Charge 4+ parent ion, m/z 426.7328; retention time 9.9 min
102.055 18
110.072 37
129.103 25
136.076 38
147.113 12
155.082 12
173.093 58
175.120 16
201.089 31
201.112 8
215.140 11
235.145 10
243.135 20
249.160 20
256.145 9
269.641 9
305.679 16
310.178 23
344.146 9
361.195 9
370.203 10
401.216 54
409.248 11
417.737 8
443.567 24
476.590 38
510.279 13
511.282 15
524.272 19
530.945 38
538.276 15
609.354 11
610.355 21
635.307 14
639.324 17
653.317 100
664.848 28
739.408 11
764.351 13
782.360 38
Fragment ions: 102.06 imm E | 110.07 imm H | 136.08 imm Y | 175.12 y1+ | 201.11 y3++ | 249.16 a2+ | 269.64 y4++ | 401.22 y3+ | 443.57 y11+++ | 476.59 y12+++ | 530.95 y13+++ | 538.28 y4+ | 639.32 y5+ | 664.85 y11++
What it could be:
1) IYVHREPGITHPER | secure, 99%
Backbone bonds with an ion: 7 of 13
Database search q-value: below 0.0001
Protein's organism: Nitratidesulfovibrio vulgaris
Probably co-isolated: AEEDVYK [z=2] - 147.11 y1+ | 201.09 b2+ | 310.18 y2+ | 409.25 y3+ | 524.27 y4+ | 653.32 y5+ | 782.36 y6+

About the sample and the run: The study covers Nitratidesulfovibrio vulgaris str. Hildenborough and Methanococcus maripaludis S2. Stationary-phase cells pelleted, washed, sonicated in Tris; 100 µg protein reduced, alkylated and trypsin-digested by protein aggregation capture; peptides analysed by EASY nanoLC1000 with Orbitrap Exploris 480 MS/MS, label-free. Sample conditions: material: whole cells; medium: CCMA medium, anaerobic, 37 °C; time: stationary phase. The enzyme used for digestion was trypsin. The mass spectrometer used was Orbitrap Exploris 480, with HCD as the fragmentation method.